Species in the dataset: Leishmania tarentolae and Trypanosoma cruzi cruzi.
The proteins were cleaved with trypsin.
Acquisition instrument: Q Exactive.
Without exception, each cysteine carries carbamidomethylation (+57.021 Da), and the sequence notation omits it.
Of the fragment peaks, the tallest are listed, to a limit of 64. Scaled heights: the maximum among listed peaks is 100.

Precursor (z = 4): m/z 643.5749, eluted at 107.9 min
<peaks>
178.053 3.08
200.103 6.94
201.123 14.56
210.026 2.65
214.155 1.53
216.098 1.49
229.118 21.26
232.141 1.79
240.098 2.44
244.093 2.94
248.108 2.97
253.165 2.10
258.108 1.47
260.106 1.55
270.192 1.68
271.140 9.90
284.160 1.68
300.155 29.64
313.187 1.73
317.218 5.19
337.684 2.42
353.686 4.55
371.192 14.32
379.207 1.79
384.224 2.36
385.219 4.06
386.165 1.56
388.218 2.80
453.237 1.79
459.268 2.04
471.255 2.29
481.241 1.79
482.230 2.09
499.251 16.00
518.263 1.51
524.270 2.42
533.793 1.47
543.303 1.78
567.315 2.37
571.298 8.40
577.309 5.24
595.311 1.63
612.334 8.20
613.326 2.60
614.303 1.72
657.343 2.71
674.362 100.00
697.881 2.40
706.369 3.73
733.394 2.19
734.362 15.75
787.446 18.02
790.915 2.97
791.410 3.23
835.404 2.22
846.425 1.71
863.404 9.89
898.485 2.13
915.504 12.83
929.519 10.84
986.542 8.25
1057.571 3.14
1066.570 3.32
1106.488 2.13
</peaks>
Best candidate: LRDWYEQDANTLHPRPFDGLK
Probability: 99%
PTMs: none
Chemical formula: C116H171N33O34
Monoisotopic mass: 2570.2666 Da
Precursor mass error: +1.5 ppm
Matched intensity: 20%
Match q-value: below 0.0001
Source protein: Uncharacterized protein (LtaPh_0305800, A0A640K7D3)
Location: 212-232
Species: Leishmania tarentolae
Observed mass: 2570.270 Da
Assignments: {"253.17": "b2-NH3+", "270.19": "b2+", "317.22": "y3+", "385.22": "b3+", "533.79": "y9++", "543.30": "a4+", "571.30": "b4+", "697.88": "y12++", "706.37": "a5+", "733.39": "y13++", "734.36": "b5+", "790.92": "y14++", "791.41": "y14++ M+1", "835.40": "a6+", "846.43": "y15-NH3++", "863.40": "b6+", "929.52": "y8+", "1066.57": "y9+", "1106.49": "b8+"}